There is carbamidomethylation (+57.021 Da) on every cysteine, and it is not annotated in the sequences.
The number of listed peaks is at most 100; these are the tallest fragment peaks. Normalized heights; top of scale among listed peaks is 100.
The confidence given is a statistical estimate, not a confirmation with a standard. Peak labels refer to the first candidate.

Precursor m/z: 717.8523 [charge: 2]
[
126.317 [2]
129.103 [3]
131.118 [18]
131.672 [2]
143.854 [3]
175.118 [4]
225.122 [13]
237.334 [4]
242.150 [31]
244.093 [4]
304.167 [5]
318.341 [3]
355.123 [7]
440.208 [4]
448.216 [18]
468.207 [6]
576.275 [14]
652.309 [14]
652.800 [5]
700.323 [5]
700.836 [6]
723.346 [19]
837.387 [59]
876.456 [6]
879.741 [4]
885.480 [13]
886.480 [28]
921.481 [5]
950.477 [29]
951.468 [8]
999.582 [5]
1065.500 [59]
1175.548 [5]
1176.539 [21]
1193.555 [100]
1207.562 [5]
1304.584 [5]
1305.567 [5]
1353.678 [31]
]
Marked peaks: 175.118 [y1], 304.167 [y2], 448.216 [y4], 576.275 [y5], 723.346 [y6], 837.387 [y7], 950.477 [y8], 1065.500 [y9], 1193.555 [y10], 242.150 [b2], 1175.548 [y10-H2O], 1176.539 [y10-NH3], 1304.584 [y11-NH3], 652.309 [y11-H2O^2+], 652.800 [y11-NH3^2+], 225.122 [b2-NH3], 468.207 [b4-NH3], 244.093 [internal QD]
Leading candidate: LQQDINFQGSER (firm)
Modifications: none; Elemental formula: C60H95N19O22

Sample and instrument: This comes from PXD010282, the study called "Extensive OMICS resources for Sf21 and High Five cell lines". Organisms in this study: Spodoptera frugiperda and Trichoplusia ni. Sample details: strain: High Five; material: cells; extract: tryptic peptides, high pH reversed-phase prefractionated; method: MaxQuant Andromeda peak list, HCD FTMS. The digesting enzyme was trypsin. Where isotope peaks gave a fragment's charge, it was converted to its singly charged m/z.